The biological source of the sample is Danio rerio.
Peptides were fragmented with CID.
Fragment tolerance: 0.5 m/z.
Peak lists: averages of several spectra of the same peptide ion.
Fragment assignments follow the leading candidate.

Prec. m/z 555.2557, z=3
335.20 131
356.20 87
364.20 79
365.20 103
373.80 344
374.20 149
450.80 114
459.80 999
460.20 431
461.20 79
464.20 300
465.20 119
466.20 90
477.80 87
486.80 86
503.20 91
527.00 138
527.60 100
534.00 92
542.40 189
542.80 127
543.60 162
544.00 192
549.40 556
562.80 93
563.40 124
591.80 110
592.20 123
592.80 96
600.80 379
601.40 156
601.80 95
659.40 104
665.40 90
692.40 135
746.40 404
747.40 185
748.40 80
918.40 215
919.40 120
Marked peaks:
335.20  y2
464.20  y3
563.40  y4
692.40  y5
918.40  y7
459.80  y7++
503.20  y8++
659.40  b5
746.40  b6
373.80  b6++
486.80  b8++
600.80  b10++
665.40  b11++
477.80  b8-H2O++
542.40  b9-H2O++
591.80  b10-H2O++
549.40  precursor-H2O+++
465.20  y3 iso1
747.40  b6 iso1
919.40  y7 iso1
Interpretation: RITC[Carbamidomethyl]QSPEEVEC[Carbamidomethyl]R
P(correct): 99%
Mods: carbamidomethylation on C4 and carbamidomethylation on C12
Molecular formula: C65H110N22O25S2
Calculated monoisotopic mass: 1662.7454 Da
Share of listed intensity explained: 65%
Cleavages seen: 6 of 12
Residues whose order the peaks leave open: R1-Q5, P7-E8, C12-R13